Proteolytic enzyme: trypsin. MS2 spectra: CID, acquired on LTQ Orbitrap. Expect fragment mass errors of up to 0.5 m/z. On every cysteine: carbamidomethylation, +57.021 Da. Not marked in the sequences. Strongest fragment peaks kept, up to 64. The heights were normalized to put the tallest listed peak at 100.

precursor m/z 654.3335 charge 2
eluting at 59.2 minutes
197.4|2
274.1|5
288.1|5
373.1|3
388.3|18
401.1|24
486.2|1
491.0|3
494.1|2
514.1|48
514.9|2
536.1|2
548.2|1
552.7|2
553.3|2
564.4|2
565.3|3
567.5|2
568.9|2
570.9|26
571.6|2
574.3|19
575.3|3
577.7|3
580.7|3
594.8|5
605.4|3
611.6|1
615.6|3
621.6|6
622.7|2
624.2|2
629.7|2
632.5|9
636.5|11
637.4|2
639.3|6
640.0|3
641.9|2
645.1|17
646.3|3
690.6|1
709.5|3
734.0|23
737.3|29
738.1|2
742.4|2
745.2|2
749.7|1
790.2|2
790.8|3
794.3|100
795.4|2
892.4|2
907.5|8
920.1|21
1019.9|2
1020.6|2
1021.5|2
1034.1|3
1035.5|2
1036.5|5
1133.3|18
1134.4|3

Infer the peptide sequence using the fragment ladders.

The precursor ion at m/z 654.3335 carries charge 2+, so its neutral mass is 1306.652 Da.

y ladder from the C-terminus, baseline water + proton = 19.018:
y2 274.1: +255.1 = possibly R + V
y3 388.3: +114.2 = N
y4 574.3: +186.0 = W
y5 737.3: +163.0 = Y
y6 794.3: +57.0 = G
y7 907.5: +113.2 = L/I
What is left from the last y ion to MH+: 400.2 = a stretch of undetermined residues

Beginning at a proton (1.007), read the b ions from the N-terminus:
b2 288.1: +287.1 = possibly M + R, or T + W
b3 401.1: +113.0 = L/I
b4 514.1: +113.0 = L/I
b5 570.9: +56.8 = G
b6 734.0: +163.1 = Y
b7 920.1: +186.1 = W
b9 1133.3: +213.2 = possibly G + R, or N + V
Interval from the last b ion to the full peptide (MH+ less H2O): 156.3 = R

From b 1133.3, y 274.1 and the neutral mass: 98.7 = V

Putting the steps together: <287.1>LLGYWNVR. This is not a full sequence. L is written for L/I.

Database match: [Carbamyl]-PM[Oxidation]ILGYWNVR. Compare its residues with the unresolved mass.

287.1 Da is [Carbamyl]-PM[Oxidation], whose residues add up to 287.094.
Total: 1306.649 Da calculated, 1306.652 Da from the precursor.

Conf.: 90%
Labelled peaks: y2 (274.1), b2 (288.1), a3 (373.1), y3 (388.3), b3 (401.1), b4 (514.1), b4 13C (514.9), b5-H2O (553.3), b5 (570.9), y4 (574.3), y4 13C (575.3), prec-H2O 2+ (645.1), b6 (734.0), y5 (737.3), y5 13C (738.1), y6 (794.3), y6 13C (795.4), a7 (892.4), y7 (907.5), b7 (920.1), b9 (1133.3), b9 13C (1134.4)